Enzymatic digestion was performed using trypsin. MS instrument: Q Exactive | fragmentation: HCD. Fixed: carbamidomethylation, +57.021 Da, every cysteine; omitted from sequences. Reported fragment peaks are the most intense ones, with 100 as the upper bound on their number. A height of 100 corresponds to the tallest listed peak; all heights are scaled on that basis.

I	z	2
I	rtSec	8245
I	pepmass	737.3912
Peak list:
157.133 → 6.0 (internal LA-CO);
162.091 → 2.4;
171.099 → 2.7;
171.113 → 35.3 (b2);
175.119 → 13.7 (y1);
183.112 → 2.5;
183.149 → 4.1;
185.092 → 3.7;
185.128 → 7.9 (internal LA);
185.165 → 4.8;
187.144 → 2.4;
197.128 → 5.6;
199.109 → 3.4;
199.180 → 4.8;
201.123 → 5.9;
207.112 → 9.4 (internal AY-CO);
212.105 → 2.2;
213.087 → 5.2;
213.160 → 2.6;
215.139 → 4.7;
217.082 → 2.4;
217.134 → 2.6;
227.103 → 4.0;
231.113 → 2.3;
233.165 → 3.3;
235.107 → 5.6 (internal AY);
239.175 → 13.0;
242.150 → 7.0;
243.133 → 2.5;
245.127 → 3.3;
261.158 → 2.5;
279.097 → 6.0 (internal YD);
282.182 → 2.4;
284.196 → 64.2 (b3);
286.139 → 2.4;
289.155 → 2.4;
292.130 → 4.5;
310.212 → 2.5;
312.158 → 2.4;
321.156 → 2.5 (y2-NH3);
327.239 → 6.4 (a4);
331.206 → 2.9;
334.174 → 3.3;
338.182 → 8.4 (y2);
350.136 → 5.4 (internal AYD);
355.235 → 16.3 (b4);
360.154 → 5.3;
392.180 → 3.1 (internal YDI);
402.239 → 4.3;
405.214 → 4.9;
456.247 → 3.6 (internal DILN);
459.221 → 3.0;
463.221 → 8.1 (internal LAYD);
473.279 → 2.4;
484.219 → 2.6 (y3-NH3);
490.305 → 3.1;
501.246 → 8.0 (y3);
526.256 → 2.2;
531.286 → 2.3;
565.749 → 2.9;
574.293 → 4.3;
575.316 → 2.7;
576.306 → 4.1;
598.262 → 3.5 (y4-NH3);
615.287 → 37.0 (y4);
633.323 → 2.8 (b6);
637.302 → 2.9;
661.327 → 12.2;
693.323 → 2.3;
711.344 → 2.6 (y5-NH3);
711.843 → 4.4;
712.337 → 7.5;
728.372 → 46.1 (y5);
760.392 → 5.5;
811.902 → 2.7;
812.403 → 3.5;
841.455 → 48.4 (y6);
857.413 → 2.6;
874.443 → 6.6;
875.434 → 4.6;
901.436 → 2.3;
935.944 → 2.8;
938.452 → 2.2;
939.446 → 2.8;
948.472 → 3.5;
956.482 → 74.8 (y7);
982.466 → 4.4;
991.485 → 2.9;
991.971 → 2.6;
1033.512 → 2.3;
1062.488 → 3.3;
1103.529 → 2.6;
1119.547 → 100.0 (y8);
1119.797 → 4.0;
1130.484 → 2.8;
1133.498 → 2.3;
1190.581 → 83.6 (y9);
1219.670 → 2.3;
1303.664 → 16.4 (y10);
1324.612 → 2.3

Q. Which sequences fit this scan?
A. GLLAYDILNYYR, 99%

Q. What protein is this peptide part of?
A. Class I SAM-dependent methyltransferase (aq_622, O66873), residues 65 to 76.